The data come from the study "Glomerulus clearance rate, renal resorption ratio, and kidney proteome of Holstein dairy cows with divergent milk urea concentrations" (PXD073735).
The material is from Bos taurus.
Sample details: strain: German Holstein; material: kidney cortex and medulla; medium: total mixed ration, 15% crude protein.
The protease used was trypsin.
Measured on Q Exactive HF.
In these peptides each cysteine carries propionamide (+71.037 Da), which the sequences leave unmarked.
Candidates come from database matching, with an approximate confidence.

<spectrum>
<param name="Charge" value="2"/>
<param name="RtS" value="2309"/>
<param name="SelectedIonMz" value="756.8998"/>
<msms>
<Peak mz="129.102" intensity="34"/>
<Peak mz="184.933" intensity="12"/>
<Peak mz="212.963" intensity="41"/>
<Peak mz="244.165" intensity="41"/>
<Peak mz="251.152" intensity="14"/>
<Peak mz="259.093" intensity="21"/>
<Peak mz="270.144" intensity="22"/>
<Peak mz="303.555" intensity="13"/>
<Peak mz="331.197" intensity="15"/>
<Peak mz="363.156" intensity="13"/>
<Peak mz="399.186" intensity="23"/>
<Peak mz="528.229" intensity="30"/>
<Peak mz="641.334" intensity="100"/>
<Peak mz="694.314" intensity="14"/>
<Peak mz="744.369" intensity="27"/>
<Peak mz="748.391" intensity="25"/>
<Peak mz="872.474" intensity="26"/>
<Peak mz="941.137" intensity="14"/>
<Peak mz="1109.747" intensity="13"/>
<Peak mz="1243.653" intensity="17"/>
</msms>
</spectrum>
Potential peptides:
1. [Formyl]-QIEELKGQEVSPK 90%
Modifications: formylation on the N-terminus
Precursor error: +1.3 ppm
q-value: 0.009
Observed mass: 1511.785 Da
Stretches of unproven order: Q1-I2, K6-V10, P12-K13
Fragment ions: y2 (244.165), y3 (331.197), y8 (872.474), y11 (1243.653), b2 (270.144), b3 (399.186), b4 (528.229), y1-18 (129.102), precursor-17^2+ (748.391)